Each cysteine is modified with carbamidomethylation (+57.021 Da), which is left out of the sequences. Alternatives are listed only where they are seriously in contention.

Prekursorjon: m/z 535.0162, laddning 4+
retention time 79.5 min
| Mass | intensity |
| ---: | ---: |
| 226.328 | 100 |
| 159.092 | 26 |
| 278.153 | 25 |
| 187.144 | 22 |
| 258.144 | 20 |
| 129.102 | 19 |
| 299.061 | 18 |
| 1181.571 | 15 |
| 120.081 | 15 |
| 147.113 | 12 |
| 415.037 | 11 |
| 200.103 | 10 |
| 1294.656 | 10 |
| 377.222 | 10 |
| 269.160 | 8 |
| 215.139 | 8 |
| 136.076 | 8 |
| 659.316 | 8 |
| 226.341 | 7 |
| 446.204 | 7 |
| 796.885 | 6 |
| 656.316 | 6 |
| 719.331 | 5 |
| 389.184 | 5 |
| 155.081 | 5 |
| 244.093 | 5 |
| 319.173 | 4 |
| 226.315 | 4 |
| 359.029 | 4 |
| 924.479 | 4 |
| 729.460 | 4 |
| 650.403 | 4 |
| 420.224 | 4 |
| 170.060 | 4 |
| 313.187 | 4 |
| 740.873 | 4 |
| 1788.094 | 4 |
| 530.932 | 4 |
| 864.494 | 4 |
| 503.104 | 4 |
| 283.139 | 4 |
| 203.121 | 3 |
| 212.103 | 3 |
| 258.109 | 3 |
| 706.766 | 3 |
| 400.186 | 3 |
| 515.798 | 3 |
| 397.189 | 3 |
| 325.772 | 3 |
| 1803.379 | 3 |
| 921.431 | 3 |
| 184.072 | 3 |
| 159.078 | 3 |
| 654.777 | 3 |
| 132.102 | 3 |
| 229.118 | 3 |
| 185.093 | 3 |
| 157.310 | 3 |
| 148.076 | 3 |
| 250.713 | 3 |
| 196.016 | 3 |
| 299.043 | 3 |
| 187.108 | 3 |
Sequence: AQTLDQWLEQHKGDFAHL
Conf.: 0.90
Molecular formula: C96H141N27O29
Mass error: -1.5 ppm
Backbone bonds with an ion: 8 of 17
Observed mass: 2136.036 Da
Stretches of unproven order: A1-Q2, T3-Q6, E9-Q10, H11-K12, G13-A16
Peak labels: 132.102 (y1) | 269.160 (y2) | 659.316 (y6) | 924.479 (y8) | 1181.571 (y10) | 1294.656 (y11) | 740.873 (y12^2) | 200.103 (b2) | 283.139 (b3-H2O) | 120.081 (imm F) | 159.092 (imm W)

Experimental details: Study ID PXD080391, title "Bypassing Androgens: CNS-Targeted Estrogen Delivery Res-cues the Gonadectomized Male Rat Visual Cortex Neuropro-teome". Sample source (organism): Rattus norvegicus. Visual cortex homogenized in 8 M urea, reduced, alkylated, trypsin digested, C18 cleanup; nanoLC on PepMap Neo C18 with Orbitrap Exploris 480, positive mode, DDA (90 min gradient) and DIA (60 min, variable 8 m/z windows). For digestion, trypsin was used. Spectrometer: Orbitrap Exploris 480.